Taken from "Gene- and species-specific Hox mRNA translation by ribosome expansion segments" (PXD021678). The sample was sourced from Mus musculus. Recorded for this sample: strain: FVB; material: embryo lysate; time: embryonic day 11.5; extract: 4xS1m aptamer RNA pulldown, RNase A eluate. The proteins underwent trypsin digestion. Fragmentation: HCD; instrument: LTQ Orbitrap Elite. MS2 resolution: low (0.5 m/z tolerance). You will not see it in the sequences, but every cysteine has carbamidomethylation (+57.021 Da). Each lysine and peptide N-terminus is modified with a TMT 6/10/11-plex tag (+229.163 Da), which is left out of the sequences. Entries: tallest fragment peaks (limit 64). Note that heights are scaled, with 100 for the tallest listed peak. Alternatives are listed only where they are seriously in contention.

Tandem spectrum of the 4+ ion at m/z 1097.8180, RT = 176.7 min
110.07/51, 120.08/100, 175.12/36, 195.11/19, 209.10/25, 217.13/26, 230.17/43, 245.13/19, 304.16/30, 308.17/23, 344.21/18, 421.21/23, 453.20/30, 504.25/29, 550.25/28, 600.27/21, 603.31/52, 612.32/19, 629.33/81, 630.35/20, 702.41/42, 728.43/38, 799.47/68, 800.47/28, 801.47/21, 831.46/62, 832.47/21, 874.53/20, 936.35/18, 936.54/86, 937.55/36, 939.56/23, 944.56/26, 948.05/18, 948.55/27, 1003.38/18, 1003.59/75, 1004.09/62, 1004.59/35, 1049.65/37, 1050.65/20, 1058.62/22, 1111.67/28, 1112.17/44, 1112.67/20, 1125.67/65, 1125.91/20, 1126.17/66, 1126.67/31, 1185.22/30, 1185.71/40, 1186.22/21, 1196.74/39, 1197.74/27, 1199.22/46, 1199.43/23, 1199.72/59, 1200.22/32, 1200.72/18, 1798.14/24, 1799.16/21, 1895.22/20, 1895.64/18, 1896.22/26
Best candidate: NCVVELNFGQKEEPFFPPPEEFVFIHAVPVEER
Match probability: 99%
Elemental formula: C199[13C]8H305N45[15N]2O56S
Calculated mass: 4387.2393 Da
Share of listed intensity explained: 58%
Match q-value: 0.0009
Taxon: Mus musculus
Stretches of unproven order: F8-K11, P14-F15, P19-V23, P29-V30
Peak labels: 110.07 = imm. H, 120.08 = imm. F, 175.12 = y1, 217.13 = y3++, 304.16 = y2, 344.21 = b1, 504.25 = b2, 603.31 = b3, 612.32 = y5-NH3, 629.33 = y5, 630.35 = y5 M+1, 702.41 = b4, 728.43 = y6, 799.47 = y7, 800.47 = y7 M+1, 831.46 = b5, 832.47 = b5 M+1, 874.53 = b11++, 936.54 = y8, 937.55 = y8 M+1, 944.56 = b6, 948.05 = y16++, 1003.59 = b13++, 1049.65 = y9, 1050.65 = y9 M+1, 1058.62 = b7, 1125.67 = b15++, 1196.74 = y10, 1197.74 = y10 M+1, 1199.22 = b16++, 1798.14 = y15, 1799.16 = y15 M+1